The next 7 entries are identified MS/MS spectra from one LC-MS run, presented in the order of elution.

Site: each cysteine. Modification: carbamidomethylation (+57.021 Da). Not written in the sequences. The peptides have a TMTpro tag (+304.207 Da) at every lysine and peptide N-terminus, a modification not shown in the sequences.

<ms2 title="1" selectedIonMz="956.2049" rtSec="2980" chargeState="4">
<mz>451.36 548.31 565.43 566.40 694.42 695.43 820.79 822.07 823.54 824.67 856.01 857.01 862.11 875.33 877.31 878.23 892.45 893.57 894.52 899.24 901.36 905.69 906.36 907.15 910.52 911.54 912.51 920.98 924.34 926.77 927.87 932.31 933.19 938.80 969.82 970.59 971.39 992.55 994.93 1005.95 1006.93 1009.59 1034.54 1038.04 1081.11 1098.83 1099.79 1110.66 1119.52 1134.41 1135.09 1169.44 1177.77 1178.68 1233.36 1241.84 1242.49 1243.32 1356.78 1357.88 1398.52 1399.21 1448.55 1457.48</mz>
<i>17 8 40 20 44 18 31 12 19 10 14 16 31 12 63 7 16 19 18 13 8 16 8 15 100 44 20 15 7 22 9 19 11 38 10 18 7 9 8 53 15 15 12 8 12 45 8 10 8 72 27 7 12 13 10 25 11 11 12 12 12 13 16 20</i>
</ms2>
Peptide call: ETTYTEQSHEELGEAGEASQTETVSEENK (firm, 99%)
Chemical formula: C146[13C]14H251N37[15N]4O66
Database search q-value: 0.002
Ion assignments: y(5) 910.52; b(18)^2 1134.41; b(12)^2 877.31; b(15)^2 1005.95; b(17)^2 1098.83; y(3) 694.42; y(5) M+1 911.54; y(2) 565.43; b(11)^2 820.79; b(20)^2 1241.84; y(2) M+1 566.40; y(4) 823.54; y(3) M+1 695.43; y(1) 451.36; b(13)^2 905.69; y(14)^2 907.15; y(6) 1009.59; b(22)^2 1356.78; b(19)^2 1177.77; y(4) M+1 824.67; y(7) 1110.66; y(6)-NH3 992.55; y(2)-NH3 548.31

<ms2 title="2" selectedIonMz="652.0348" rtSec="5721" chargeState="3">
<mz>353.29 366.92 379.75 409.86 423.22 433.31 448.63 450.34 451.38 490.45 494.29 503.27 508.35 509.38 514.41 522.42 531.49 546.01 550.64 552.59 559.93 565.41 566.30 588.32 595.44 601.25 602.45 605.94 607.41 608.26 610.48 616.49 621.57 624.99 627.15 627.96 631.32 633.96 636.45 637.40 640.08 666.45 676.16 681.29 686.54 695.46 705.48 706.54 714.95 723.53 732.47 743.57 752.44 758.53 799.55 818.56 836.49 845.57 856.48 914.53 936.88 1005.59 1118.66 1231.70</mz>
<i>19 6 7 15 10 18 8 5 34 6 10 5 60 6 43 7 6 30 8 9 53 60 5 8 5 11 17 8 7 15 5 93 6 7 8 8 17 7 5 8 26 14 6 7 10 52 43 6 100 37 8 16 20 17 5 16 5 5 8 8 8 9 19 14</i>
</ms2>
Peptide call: QPDISCILGTGGK (firm, 99%)
Chemical formula: C72[13C]14H146N18[15N]4O26S
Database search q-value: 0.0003
Ion assignments: b(11)-H2O^2 714.95; b(8)^2 616.49; y(2) 508.35; y(3) 565.41; b(7)^2 559.93; b(10)^2 695.46; y(5)-H2O 705.48; y(5) 723.53; y(1) 451.38; b(12)^2 or y(12)-H2O^2 752.44; b(7) 1118.66; b(1) 433.31; b(4) 758.53; y(6)-H2O 818.56; b(12)-H2O^2 743.57; y(6)-H2O^2 409.86; b(8) 1231.70; y(4) 666.45; b(6)-H2O^2 494.29; b(10)-H2O^2 686.54; b(6) 1005.59; b(8)-H2O^2 607.41; y(2) M+1 509.38; y(2)-H2O 490.45; y(3) M+1 566.30; b(5) 845.57; y(6) 836.49; b(6)^2 503.27

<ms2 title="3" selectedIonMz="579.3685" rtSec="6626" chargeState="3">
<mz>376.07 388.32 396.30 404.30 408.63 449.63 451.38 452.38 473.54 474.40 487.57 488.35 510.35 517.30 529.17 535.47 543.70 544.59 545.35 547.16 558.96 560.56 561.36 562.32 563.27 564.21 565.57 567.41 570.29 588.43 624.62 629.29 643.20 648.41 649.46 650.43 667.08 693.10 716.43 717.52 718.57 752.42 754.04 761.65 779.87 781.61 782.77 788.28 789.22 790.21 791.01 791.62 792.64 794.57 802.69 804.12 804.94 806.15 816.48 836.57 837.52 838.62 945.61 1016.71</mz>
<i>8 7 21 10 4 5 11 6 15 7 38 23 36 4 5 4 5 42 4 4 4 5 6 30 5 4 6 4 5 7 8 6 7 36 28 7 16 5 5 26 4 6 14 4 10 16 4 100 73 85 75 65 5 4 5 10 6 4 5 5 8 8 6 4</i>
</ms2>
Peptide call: VLAEVEALKR (firm, 99%)
Chemical formula: C66[13C]14H140N16[15N]4O21
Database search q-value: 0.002
Ion assignments: y(4) 791.62; y(6)^2 510.35; b(4) 717.52; y(4)^2 396.30; y(9)^2 667.08; b(9)^2 781.61; b(6)^2 473.54; b(1) 404.30; b(3) 588.43; b(6) 945.61; y(4) M+1 792.64; b(5) 816.48; b(7) 1016.71; b(4) M+1 718.57; b(2) 517.30

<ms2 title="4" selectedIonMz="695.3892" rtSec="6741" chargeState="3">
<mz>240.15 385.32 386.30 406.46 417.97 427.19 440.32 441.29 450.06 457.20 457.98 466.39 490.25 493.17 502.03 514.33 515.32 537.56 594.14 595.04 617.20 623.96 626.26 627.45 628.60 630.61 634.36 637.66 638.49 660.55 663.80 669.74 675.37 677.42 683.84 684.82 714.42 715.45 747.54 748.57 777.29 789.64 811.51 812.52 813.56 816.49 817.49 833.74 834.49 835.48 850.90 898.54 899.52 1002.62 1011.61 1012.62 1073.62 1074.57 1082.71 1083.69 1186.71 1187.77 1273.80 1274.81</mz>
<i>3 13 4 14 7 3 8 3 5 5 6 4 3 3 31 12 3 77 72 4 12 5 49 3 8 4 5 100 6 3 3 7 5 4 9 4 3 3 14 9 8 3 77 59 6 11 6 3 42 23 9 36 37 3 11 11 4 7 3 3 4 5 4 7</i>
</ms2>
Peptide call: AEELSPAALSPSLEPIR (firm, 99%)
Chemical formula: C86[13C]7H155N21[15N]2O30
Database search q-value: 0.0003
Ion assignments: b(10)^2 637.66; b(8)^2 537.56; y(7) 811.51; b(9)^2 594.14; y(12)^2 626.26; b(5) 834.49; y(8) 898.54; b(7)^2 502.03; b(5) M+1 835.48; b(4) 747.54; y(7)^2 406.46; y(3) 385.32; y(4) 514.33; y(9) 1011.61; b(5)-H2O 816.49; b(4) M+1 748.57; b(14)^2 850.90; b(5)-H2O M+1 817.49; b(3) 634.36; b(10) 1273.80; b(8) 1073.62; y(3) M+1 386.30; b(9) 1186.71; y(4) M+1 515.32; b(7) 1002.62; y(10) 1082.71; y(6) 714.42

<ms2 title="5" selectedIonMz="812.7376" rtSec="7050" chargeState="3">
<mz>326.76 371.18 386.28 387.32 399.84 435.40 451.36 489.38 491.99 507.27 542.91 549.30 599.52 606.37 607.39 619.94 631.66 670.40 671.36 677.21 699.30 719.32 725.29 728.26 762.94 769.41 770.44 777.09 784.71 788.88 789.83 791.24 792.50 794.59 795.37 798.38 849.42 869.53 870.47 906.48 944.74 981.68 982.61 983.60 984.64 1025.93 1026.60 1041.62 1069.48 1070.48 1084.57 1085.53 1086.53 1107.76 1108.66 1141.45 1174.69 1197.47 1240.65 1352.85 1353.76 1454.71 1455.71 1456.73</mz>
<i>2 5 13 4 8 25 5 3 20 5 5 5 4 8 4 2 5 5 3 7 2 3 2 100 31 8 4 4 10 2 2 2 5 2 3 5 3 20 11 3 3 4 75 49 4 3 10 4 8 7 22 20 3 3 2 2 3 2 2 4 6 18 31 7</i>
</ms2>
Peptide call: TTYQALPCLPSMYGYPNR (firm, 99%)
Chemical formula: C103[13C]7H167N25[15N]2O31S2
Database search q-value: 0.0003
Ion assignments: y(12)^2 728.26; b(6) 982.61; b(6) M+1 983.60; b(5)^2 435.40; y(9) 1084.57; b(5) 869.53; b(6)^2 491.99; y(12) 1454.71; y(3) 386.28; b(5) M+1 870.47; y(13)^2 784.71; b(4)^2 399.84; y(5) 606.37; y(6) 769.41; y(9)^2 542.91; b(2) 507.27; y(4) 549.30; b(3) 670.40; b(9) 1352.85; y(5) M+1 607.39; y(6) M+1 770.44; y(3) M+1 387.32; y(10)^2 599.52; b(2)-H2O 489.38

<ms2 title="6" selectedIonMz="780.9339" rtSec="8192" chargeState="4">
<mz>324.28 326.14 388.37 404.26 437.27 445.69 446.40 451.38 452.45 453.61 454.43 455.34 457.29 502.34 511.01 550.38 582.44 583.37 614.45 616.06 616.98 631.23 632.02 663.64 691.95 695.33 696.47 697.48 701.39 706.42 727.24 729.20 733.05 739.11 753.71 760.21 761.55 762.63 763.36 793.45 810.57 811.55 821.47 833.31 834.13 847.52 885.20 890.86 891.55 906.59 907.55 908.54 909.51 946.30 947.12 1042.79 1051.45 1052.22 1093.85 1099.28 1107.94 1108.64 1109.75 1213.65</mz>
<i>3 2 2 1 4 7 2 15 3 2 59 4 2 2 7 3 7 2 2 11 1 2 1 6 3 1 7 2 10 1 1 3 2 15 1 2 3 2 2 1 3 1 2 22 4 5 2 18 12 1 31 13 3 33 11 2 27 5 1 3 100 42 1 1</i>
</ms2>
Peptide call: VPLFPENGLHQQPEPLLPNNMK (firm, 99%)
Chemical formula: C130[13C]14H228N32[15N]4O38S
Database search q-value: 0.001
Ion assignments: b(17)^2 1107.94; y(5)^2 454.43; b(14)^2 946.30; y(5) 907.55; b(16)^2 1051.45; b(12)^2 833.31; y(1) 451.38; y(5) M+1 908.54; y(8)^2 616.06; y(6)^2 511.01; y(2) 582.44; y(3) 696.47; y(1) M+1 452.45; y(4) 810.57; y(10)^2 729.20; b(4) 761.55; y(3) M+1 697.48; b(4) M+1 762.63; y(2) M+1 583.37; y(4) M+1 811.55

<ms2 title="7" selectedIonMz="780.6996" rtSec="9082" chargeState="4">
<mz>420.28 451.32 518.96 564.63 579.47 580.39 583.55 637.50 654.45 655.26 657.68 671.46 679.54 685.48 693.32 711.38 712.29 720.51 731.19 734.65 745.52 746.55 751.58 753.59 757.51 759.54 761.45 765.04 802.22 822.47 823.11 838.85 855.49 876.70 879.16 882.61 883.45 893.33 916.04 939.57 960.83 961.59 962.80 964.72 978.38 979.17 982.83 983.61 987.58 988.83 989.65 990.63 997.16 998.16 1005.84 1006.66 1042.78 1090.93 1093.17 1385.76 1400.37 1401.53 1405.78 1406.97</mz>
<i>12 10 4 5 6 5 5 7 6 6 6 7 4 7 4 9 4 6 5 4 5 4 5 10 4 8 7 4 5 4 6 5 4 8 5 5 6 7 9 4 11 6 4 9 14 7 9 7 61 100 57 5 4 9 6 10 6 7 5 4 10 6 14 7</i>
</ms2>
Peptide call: AVKEEGFPIRPHYFWPLLVGR (firm, 99%)
Chemical formula: C138[13C]14H229N33[15N]4O33
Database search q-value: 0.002
Ion assignments: y(8) 987.58; y(16)^2 978.38; b(20)^3 982.83; y(17)^2 1042.78; y(6) 654.45; y(7)-H2O 822.47

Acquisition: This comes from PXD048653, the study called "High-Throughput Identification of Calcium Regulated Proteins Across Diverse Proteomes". Material from Homo sapiens was analysed. Sample conditions: strain: HEK293T; material: cell lysate, soluble fraction after heating; treatment: thermal gradient 42-62 °C (PISA); fraction: 2. Enzymatic digestion was performed using trypsin. How were the spectra acquired? On Orbitrap Eclipse, using CID. Fragment masses are of low resolution, good to about 0.5 m/z.